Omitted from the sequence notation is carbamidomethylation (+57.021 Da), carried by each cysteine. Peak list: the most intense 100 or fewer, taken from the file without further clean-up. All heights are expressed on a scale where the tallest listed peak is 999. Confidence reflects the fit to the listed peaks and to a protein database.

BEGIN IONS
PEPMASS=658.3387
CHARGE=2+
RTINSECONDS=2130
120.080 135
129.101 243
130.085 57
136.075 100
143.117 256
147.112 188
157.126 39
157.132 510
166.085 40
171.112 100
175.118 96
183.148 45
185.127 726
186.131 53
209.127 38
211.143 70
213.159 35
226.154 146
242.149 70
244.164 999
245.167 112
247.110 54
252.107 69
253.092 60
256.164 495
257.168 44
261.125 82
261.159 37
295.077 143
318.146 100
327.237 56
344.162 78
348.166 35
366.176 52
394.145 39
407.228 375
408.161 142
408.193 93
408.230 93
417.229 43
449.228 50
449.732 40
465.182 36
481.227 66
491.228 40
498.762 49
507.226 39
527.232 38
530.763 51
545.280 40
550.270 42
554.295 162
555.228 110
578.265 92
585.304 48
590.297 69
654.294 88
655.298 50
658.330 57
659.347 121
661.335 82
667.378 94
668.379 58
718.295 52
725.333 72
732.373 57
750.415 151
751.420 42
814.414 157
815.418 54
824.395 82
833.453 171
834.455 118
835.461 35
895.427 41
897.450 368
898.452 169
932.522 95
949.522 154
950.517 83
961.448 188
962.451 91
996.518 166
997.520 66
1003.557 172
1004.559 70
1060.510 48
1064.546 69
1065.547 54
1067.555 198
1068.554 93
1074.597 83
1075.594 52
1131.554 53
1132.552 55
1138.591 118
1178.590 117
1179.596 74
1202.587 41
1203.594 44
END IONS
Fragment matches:
244.164 y2
185.127 b2
157.132 a2
256.164 b3
407.228 y3
897.450 y7-CH4SO
143.117 AV-CO internal
129.101 y1-H2O
1067.555 y9-CH4SO
961.448 y7
147.112 y1
898.452 y7-CH4SO M+1
996.518 y8-CH4SO
554.295 y4
814.414 y6
750.415 y6-CH4SO
226.154 y2-H2O
295.077 M(ox)M(ox) internal
408.161 M(ox)M(ox)L internal
120.080 imm F
1138.591 y10-CH4SO
245.167 y2 M+1
555.228 M(ox)M(ox)LF internal
318.146 AVM(ox) internal
136.075 imm Y
171.112 AV internal
667.378 y5
408.230 y3 M+1
1068.554 y9-CH4SO M+1
408.193 M(ox)LF internal
962.451 y7 M+1
261.125 M(ox)L internal
242.149 AAV internal
481.227 y7²⁺
997.520 y8-CH4SO M+1
668.379 y5 M+1
130.085 y1-NH3
1132.552 y9 M+1
247.110 VM(ox) internal
815.418 y6 M+1
1131.554 y9
186.131 b2 M+1
530.763 y8²⁺
449.228 y7-CH4SO²⁺
498.762 y8-CH4SO²⁺
1060.510 y8
585.304 b6-CH4SO
1203.594 y10 M+1
257.168 b3 M+1
751.420 y6-CH4SO M+1
1202.587 y10
449.732 y7-CH4SO²⁺ M+1
394.145 VM(ox)M(ox) internal
507.226 VM(ox)M(ox)L internal
261.159 LF internal
465.182 AVM(ox)M(ox) internal
Leading candidate: IAAVM(ox)M(ox)LFYPK, 99%
Elemental formula: C62H98N12O15S2; Precursor error: -6.7 ppm; Protein: NUDIX hydrolase (Fjoh_2393, A5FH97); Residues: 48-58; Protein's organism: Flavobacterium johnsoniae; Precursor neutral mass: 1314.663 Da

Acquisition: The biological material was derived from Flavobacterium johnsoniae UW101. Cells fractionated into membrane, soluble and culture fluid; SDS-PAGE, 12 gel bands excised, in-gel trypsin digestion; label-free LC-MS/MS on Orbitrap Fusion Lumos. Enzyme used for proteolysis: trypsin. Data acquired on Orbitrap Fusion Lumos.